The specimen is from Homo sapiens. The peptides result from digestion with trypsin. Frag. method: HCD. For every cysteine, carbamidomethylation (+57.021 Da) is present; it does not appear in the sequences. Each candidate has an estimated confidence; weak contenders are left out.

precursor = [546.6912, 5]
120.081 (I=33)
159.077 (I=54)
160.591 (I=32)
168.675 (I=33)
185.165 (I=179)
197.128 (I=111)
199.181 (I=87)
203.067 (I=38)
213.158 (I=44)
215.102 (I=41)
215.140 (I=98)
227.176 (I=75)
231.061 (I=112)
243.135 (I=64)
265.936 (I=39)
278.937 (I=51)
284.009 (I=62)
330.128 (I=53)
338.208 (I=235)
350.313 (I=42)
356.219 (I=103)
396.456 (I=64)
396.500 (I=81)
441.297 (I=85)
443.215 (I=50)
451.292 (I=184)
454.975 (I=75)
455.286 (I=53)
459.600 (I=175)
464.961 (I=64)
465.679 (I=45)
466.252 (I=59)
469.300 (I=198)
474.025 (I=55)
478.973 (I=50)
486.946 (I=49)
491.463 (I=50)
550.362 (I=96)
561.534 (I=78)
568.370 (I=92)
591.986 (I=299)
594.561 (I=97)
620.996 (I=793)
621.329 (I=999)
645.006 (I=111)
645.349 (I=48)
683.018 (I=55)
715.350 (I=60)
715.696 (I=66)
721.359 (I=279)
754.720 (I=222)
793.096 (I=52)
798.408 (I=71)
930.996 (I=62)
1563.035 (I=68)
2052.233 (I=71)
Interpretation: EIILVDDASTEEHLKEKLEQYVK, probable
Mods: none
Chemical formula: C121H197N29O42
Measured neutral mass: 2728.420 Da
Stretches of unproven order: E1-I2, D7-A8, T10-K23
Annotated peaks: 215.140 = a2 | 243.135 = b2 | 330.128 = VDD internal | 338.208 = b3-H2O | 356.219 = b3 | 443.215 = LVDD internal | 451.292 = b4-H2O | 469.300 = b4 | 550.362 = b5-H2O | 568.370 = b5 | 591.986 = y14+++ | 620.996 = y15+++ | 621.329 = y15+++ iso1 | 683.018 = y17+++ | 721.359 = y18+++ | 930.996 = y15++